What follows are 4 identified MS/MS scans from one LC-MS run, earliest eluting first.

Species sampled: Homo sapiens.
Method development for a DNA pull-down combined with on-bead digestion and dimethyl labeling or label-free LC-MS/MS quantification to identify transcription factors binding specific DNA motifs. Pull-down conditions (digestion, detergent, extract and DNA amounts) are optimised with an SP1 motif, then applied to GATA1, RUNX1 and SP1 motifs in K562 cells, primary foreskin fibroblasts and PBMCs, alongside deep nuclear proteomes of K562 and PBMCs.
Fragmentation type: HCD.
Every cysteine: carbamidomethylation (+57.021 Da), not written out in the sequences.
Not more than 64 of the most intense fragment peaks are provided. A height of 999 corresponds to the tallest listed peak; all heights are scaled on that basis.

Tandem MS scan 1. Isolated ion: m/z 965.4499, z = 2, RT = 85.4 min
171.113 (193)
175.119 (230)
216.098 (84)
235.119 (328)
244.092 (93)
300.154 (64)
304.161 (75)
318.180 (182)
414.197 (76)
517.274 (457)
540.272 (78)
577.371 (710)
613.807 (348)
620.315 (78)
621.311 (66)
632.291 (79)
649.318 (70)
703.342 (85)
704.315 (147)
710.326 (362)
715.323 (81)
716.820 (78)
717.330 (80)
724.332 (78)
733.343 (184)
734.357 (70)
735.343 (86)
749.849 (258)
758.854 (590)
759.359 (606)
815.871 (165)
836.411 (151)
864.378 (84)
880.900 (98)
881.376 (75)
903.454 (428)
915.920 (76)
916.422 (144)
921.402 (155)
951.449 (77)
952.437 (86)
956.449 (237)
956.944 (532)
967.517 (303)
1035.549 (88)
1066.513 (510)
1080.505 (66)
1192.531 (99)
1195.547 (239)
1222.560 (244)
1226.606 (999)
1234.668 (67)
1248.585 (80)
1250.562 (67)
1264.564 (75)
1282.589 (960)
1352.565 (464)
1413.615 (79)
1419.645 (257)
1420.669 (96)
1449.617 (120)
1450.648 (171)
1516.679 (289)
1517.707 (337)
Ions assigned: 175.12 y1 +R, 304.16 y2 +E, 517.27 y4 +NV, 632.29 y5 +D, 733.34 y6 +T, 903.45 y8 +GL, 1066.51 y9 +Y, 1195.55 y10 +E, 1282.59 y11 +S, 1419.65 y12 +H, 710.33 y12 2+, 1516.68 y13 +P, 758.85 y13 2+, 815.87 y14 2+ +N, 915.92 y16 2+ +AE, 171.11 b2 +VA, 300.15 b3 +E, 414.20 b4 +N, 735.34 b7 +PHS, 864.38 b8 +E, 1413.62 b13, 715.32 y6-H2O, 1264.56 y11-H2O, 749.85 y13-H2O 2+, 717.33 b7-H2O, 956.45 p-H2O 2+, 956.94 p-NH3 2+, 216.10 int EN-CO, 235.12 int PH, 244.09 int EN, 759.36 y13 2+ isotope, 916.42 y16 2+ isotope
Top hit: VAENPHSEYGLTDNVER
ID confidence: 0.99
Calculated mass: 1928.8864 Da; Bond coverage: 14 of 16; Order taken from the database: G10-L11, N14-V15

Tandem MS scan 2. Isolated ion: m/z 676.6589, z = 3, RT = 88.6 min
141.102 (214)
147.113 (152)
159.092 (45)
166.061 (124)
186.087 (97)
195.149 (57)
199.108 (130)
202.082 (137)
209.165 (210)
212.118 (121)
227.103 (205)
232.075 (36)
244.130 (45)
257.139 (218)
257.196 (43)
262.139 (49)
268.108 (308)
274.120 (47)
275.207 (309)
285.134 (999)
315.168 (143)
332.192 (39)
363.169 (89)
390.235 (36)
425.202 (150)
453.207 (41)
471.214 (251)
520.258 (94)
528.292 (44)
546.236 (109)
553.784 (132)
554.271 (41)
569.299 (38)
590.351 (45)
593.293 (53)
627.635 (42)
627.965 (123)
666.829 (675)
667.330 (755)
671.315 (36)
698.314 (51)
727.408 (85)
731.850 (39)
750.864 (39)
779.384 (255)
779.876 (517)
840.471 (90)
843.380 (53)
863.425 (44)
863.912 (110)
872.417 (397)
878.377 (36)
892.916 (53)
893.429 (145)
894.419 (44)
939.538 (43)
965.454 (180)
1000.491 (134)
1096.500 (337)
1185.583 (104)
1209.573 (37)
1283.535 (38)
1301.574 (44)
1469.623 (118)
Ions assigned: 147.11 y1 +K, 275.21 y2 +K, 390.24 y3 +D, 590.35 y5 +TV, 727.41 y6 +H, 1185.58 y11, 593.29 y11 2+, 750.86 y14 2+ +SLD, 779.38 y15 2+ +G, 872.42 y16 2+ +W, 627.64 y17 3+ +H, 285.13 b2 +FH, 471.21 b3 +W, 843.38 b7, 257.20 y2-H2O, 863.91 y16-NH3 2+, 453.21 b3-H2O, 227.10 b3-H2O 2+, 1283.54 b12-H2O, 257.14 a2, 159.09 W immonium
Top hit: FHWGSLDGQGSEHTVDKK
ID confidence: 0.99
Calculated mass: 2026.9497 Da; Bond coverage: 10 of 17; Order taken from the database: S5-D7, G8-E12, T14-V15

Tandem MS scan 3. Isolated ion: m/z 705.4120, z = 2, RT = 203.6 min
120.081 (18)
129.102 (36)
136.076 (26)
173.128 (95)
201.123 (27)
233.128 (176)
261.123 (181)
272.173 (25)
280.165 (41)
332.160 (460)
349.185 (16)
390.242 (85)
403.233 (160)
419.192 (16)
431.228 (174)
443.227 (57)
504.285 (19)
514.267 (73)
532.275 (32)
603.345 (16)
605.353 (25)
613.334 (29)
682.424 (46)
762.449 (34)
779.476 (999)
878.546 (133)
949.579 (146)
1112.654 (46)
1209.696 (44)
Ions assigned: 272.17 y2 +PR, 682.42 y6, 779.48 y7 +P, 390.24 y7 2+, 878.55 y8 +V, 949.58 y9 +A, 1112.65 y10 +Y, 1209.70 y11 +P, 605.35 y11 2+, 201.12 b2 +SL, 532.28 b5 +PYA, 762.45 y7-NH3, 280.17 b3-H2O, 443.23 b4-H2O, 514.27 b5-H2O, 613.33 b6-H2O, 173.13 a2, 504.29 a5, 233.13 int PY-CO, 261.12 int PY, 332.16 int PYA, 431.23 int PYAV, 136.08 Y immonium
Top hit: SLPYAVPPLSLPR
ID confidence: 0.99
Calculated mass: 1408.8078 Da; Bond coverage: 7 of 12; Order taken from the database: S1-L2, P8-L11, P12-R13

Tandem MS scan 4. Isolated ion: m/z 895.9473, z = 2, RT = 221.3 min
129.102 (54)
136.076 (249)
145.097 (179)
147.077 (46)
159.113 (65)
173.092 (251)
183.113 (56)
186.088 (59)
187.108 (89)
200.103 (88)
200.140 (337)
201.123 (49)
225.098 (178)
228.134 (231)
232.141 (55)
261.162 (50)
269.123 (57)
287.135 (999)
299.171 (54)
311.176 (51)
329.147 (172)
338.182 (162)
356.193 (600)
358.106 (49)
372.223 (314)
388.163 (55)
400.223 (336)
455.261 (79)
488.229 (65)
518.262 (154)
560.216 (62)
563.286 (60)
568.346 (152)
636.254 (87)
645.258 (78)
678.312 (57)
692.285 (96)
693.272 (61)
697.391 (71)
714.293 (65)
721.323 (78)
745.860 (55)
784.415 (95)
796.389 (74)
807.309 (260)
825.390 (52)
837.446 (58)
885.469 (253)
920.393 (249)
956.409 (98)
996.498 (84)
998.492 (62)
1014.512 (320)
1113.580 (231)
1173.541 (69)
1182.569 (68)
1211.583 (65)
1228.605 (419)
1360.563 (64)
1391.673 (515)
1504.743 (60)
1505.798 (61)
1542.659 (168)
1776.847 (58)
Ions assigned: 356.19 y3 +HSL, 455.26 y4 +V, 568.35 y5 +L, 697.39 y6 +E, 784.42 y7 +S, 885.47 y8 +T, 1014.51 y9 +E, 1113.58 y10 +V, 1228.61 y11 +D, 1391.67 y12 +Y, 1504.74 y13 +L, 173.09 b2 +TA, 287.14 b3 +N, 400.22 b4 +L, 563.29 b5 +Y, 678.31 b6 +D, 201.12 y2-H2O, 338.18 y3-H2O, 996.50 y9-H2O, 269.12 b3-H2O, 145.10 a2, 372.22 a4, 186.09 int AN, 200.14 int NL-CO, 225.10 int HS, 228.13 int NL, 299.17 int ANL, 136.08 Y immonium
Top hit: TANLYDVETSELVHSL
ID confidence: 0.99
Calculated mass: 1789.8734 Da; Bond coverage: 12 of 15; Order taken from the database: T1-A2, H14-L16